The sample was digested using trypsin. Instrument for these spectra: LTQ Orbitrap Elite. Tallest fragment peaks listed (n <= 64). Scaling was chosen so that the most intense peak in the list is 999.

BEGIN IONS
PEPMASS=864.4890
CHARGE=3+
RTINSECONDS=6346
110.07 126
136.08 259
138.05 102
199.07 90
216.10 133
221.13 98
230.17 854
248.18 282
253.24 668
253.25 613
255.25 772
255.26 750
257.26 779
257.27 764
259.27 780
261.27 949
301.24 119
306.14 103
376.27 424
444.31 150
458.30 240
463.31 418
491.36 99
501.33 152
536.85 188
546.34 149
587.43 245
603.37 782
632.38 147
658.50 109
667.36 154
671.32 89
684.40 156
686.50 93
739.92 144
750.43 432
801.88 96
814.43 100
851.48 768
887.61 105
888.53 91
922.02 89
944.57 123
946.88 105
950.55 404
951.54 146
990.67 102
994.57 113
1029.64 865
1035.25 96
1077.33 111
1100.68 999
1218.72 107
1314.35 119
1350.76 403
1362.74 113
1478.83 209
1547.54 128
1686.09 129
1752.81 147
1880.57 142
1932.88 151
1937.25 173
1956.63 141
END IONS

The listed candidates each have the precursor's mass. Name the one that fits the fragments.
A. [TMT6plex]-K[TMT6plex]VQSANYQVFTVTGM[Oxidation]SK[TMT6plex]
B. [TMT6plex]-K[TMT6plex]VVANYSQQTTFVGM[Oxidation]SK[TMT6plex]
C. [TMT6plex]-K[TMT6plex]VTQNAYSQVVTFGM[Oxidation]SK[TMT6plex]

Best fit: C
How many b and y ions does each candidate match? 5 for A, 5 for B and 13 for C.

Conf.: secure, 99%
Peak annotations: 376.27 = y1+ | 463.31 = y2+ | 667.36 = y4+ | 814.43 = y5+ | 587.43 = b1+ | 686.50 = b2+ | 458.30 = b4++ | 1029.64 = b5+ | 1100.68 = b6+ | 632.38 = b7++ | 1350.76 = b8+ | 1478.83 = b9+ | 739.92 = b9++ | 546.34 = y3-CH4SO+ | 603.37 = y4-CH4SO+ | 750.43 = y5-CH4SO+ | 851.48 = y6-CH4SO+ | 950.55 = y7-CH4SO+ | 658.50 = a2+ | 306.14 = internal TFG | 136.08 = imm Y | 230.17 = whole tag